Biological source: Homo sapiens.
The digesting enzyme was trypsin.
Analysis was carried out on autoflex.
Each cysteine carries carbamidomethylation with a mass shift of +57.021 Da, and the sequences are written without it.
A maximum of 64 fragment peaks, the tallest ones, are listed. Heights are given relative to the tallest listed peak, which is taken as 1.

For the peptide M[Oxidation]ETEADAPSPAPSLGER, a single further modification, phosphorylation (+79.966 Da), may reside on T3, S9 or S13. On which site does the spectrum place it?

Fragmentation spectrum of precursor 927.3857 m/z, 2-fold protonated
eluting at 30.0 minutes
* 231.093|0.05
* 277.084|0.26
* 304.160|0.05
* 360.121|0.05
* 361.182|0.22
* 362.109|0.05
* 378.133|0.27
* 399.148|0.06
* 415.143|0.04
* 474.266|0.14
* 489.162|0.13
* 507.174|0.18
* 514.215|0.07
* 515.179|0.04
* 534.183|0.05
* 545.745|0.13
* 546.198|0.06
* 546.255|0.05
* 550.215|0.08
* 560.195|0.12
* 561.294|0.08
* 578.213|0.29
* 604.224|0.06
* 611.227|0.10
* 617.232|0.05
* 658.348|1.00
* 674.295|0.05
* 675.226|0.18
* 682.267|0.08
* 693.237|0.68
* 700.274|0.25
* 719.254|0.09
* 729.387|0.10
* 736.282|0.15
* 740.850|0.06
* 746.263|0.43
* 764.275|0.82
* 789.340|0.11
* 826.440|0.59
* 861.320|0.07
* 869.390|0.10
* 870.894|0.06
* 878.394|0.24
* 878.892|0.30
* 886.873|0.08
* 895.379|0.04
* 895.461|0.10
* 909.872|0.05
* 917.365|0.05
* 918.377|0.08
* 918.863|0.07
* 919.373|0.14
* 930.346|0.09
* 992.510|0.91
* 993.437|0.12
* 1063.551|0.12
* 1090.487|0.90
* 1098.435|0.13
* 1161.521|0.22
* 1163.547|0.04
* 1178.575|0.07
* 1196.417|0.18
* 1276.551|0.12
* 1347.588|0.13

y6 at 658.348, y8 at 826.440 and b11 at 1196.417 will fit S9 but will not fit S13. Judged by b6 at 693.237, b7 at 764.275 and y10 at 1090.487, the fit is to S9 and not to T3. The site of modification is S9; the peptide is M[Oxidation]ETEADAPS[Phospho]PAPSLGER.

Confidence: 99%
Ions assigned:
b2: 277.084
y2: 304.160
b3-H2O: 360.121
y3: 361.182
PS[Phospho]P internal: 362.109
b3: 378.133
y4: 474.266
b4-H2O: 489.162
b4: 507.174
b5-CH4SO: 514.215
y10++: 545.745
a5: 550.215
b5-H2O: 560.195
y5: 561.294
b5: 578.213
PS[Phospho]PAPS internal: 617.232
y6: 658.348
y13++: 674.295
b6-H2O: 675.226
b6: 693.237
b7-CH4SO: 700.274
y7: 729.387
a7: 736.282
b7-H2O: 746.263
b7: 764.275
y15++: 789.340
y8: 826.440
b8: 861.320
precursor-H3PO4++: 878.394
precursor-H3PO4++ M+1: 878.892
precursor-CH4SO++: 895.379
y9-H3PO4: 895.461
precursor-H2O++: 918.377
precursor-NH3++: 918.863
precursor-NH3++ M+1: 919.373
b9-H3PO4: 930.346
y10-H3PO4: 992.510
y9: 993.437
y11-H3PO4: 1063.551
y10: 1090.487
b11-H3PO4: 1098.435
y11: 1161.521
y12-H3PO4: 1178.575
b11: 1196.417
y12: 1276.551
y13: 1347.588